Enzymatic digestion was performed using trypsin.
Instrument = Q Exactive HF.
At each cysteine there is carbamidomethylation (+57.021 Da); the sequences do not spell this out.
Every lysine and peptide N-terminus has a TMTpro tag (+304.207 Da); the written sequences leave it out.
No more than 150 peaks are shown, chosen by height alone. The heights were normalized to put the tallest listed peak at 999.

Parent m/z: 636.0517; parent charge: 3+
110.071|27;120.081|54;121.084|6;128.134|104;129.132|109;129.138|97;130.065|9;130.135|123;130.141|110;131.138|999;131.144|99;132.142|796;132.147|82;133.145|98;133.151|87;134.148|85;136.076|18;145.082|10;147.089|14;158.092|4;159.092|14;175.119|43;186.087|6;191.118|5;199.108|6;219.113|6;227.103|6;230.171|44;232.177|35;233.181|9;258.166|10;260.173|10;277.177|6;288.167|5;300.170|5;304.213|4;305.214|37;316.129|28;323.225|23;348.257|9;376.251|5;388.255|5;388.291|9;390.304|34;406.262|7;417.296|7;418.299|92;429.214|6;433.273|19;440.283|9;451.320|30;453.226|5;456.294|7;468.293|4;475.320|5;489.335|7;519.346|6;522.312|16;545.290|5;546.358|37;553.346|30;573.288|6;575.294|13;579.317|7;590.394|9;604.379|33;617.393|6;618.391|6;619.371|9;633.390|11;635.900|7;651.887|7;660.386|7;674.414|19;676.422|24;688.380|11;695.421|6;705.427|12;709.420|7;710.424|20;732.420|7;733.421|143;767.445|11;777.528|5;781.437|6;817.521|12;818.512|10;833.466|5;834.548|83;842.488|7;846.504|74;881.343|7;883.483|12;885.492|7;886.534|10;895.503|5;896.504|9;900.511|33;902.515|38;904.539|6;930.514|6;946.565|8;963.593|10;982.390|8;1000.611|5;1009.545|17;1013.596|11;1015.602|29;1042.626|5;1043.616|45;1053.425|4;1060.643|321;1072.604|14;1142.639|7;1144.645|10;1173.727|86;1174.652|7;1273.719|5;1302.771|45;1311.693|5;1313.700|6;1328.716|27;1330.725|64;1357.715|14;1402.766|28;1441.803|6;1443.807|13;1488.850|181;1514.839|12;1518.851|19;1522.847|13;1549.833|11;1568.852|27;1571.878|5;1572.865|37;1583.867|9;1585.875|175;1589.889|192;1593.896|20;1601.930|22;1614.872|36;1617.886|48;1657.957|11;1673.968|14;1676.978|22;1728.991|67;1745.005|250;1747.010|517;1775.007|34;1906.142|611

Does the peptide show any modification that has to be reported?
None.

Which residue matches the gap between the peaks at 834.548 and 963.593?
The residue mass of glutamate (E) is 129.043, which matches the gap of 129.045.

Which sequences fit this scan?
IWEIPEGGLKR
Probability correct: 0.99

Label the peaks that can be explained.
131.138 [tag reporter]; 132.142 [tag reporter]; 1906.142 [parent]; 1060.643 [y7]; 1488.850 [y10]; 733.421 [b3]; 130.135 [tag reporter]; 130.141 [tag reporter]; 129.132 [tag reporter]; 128.134 [tag reporter]; 131.144 [tag reporter]; 133.145 [tag reporter]; 129.138 [tag reporter]; 418.299 [b1]; 133.151 [tag reporter]; 1173.727 [y8]; 134.148 [tag reporter]; 834.548 [y5]; 132.147 [tag reporter]; 846.504 [b4]; 1043.616 [y7-17]; 1302.771 [y9]; 175.119 [y1]; 305.214 [intact tag]; 390.304 [a1]; 604.379 [b2]; 522.312 [y7-17^2]; 1072.604 [b6]; 159.092 [Imm-W]; 817.521 [y5-17]; 705.427 [a3]; 963.593 [y6]; 818.512 [a4]; 886.534 [int(PEGGLK)]; 590.394 [y2-17]; 946.565 [y6-17]; 651.887 [y9^2]; 429.214 [int(WEI)]; 1042.626 [y7-18]; 777.528 [y4]; 158.092 [y1-17]; 304.213 [y2^2]

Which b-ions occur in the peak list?
b1, b2, b3, b4 and b6.